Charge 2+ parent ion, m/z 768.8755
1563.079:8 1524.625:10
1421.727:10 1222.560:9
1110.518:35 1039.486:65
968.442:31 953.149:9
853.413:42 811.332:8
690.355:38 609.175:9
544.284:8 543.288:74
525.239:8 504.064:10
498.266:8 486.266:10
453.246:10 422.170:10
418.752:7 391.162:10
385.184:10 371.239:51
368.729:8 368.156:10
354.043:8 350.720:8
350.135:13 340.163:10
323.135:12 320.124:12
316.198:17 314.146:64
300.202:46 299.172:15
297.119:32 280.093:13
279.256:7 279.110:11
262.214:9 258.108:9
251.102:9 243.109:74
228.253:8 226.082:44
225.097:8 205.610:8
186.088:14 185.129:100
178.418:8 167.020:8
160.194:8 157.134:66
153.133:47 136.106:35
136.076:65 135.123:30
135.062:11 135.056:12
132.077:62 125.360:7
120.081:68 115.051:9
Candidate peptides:
#1 LANQAADYFGDAFK(+6.02) [confident]
Mods: a heavy SILAC label on K14; Matched intensity: 69%; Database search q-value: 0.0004; Measured neutral mass: 1535.736 Da; Residues the ladder does not order: L1-A2
Fragment annotation: 153.13 [y1]; 300.20 [y2]; 371.24 [y3]; 486.27 [y4]; 543.29 [y5]; 690.36 [y6]; 853.41 [y7]; 968.44 [y8]; 1039.49 [y9]; 1110.52 [y10]; 185.13 [b2]; 299.17 [b3]; 498.27 [b5]; 135.12 [y1-H2O]; 136.11 [y1-NH3]; 157.13 [a2]; 186.09 [internal-AN]; 243.11 [internal-NQ]; 258.11 [internal-AAD]; 314.15 [internal-ANQ]; 320.12 [internal-FGD]; 350.14 [internal-ADY]; 385.18 [internal-ANQA]; 391.16 [internal-FGDA]; 120.08 [F immonium]; 136.08 [Y immonium]

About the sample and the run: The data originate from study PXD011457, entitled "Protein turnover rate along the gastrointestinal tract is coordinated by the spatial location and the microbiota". The origin of the sample is Mus musculus. Conditions of this sample: treatment: germ-free. The enzyme used for digestion was trypsin. Fragmented by HCD.